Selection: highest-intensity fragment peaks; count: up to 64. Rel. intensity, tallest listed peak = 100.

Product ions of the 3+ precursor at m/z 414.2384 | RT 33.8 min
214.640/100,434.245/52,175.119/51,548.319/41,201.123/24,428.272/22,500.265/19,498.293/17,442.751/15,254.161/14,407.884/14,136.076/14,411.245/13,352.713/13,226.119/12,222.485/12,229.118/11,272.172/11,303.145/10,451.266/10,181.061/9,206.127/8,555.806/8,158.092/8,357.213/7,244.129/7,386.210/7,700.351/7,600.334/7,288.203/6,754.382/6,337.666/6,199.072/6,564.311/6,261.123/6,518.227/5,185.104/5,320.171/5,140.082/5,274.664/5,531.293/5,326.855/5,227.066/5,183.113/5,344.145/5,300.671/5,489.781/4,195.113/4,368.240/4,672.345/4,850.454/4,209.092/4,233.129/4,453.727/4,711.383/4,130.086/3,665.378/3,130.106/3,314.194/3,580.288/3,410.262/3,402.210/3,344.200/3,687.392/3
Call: IKDIVEDPRR
Match probability: 99%
Alternatives: none close
Modifications: none; Intensity explained: 48%; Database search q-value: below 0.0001; Protein: dihydrolipoyllysine-residue succinyltransferase (KK1_006050, A0A151U2A3); Residues: 450-459; Protein's organism: Cajanus cajan; Precursor neutral mass: 1239.693 Da
Matched peaks:
214.640/100 <y3^2+>,434.245/52 <?>,175.119/51 <y1>,548.319/41 <?>,201.123/24 <int(DI-28)>,428.272/22 <y3>,500.265/19 <y8^2+>,498.293/17 <?>,442.751/15 <y7^2+>,254.161/14 <int(PR)>,407.884/14 <?>,136.076/14 <?>,411.245/13 <y3-17>,352.713/13 <?>,226.119/12 <?>,222.485/12 <?>,229.118/11 <int(DI)>,272.172/11 <?>,303.145/10 <?>,451.266/10 <?>,181.061/9 <?>,206.127/8 <y3-17^2+>,555.806/8 <?>,158.092/8 <y1-17>,357.213/7 <b3>,244.129/7 <int(KD)>,386.210/7 <y6^2+>,700.351/7 <?>,600.334/7 <?>,288.203/6 <?>,754.382/6 <y6-17>,337.666/6 <?>,199.072/6 <?>,564.311/6 <y9^2+>,261.123/6 <?>,518.227/5 <?>,185.104/5 <?>,320.171/5 <?>,140.082/5 <?>,274.664/5 <?>,531.293/5 <?>,326.855/5 <?>,227.066/5 <?>,183.113/5 <?>,344.145/5 <int(VED)>,300.671/5 <?>,489.781/4 <?>,195.113/4 <?>,368.240/4 <?>,672.345/4 <y5>,850.454/4 <?>,209.092/4 <?>,233.129/4 <?>,453.727/4 <?>,711.383/4 <?>,130.086/3 <?>,665.378/3 <?>,130.106/3 <?>,314.194/3 <y2-17>,580.288/3 <?>,410.262/3 <y3-18>,402.210/3 <?>,344.200/3 <?>,687.392/3 <?>

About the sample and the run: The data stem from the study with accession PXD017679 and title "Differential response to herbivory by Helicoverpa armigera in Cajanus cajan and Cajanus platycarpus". Sample source (organism): Cajanus cajan. Leaf proteomes of pod borer susceptible Cajanus cajan and resistant wild relative Cajanus platycarpus are compared after Helicoverpa armigera herbivory. The design likely includes control and herbivore-fed leaves at time points such as 96 h. Experimental condition: material: leaf. The proteins were cleaved with trypsin. Acquisition instrument: Q Exactive HF.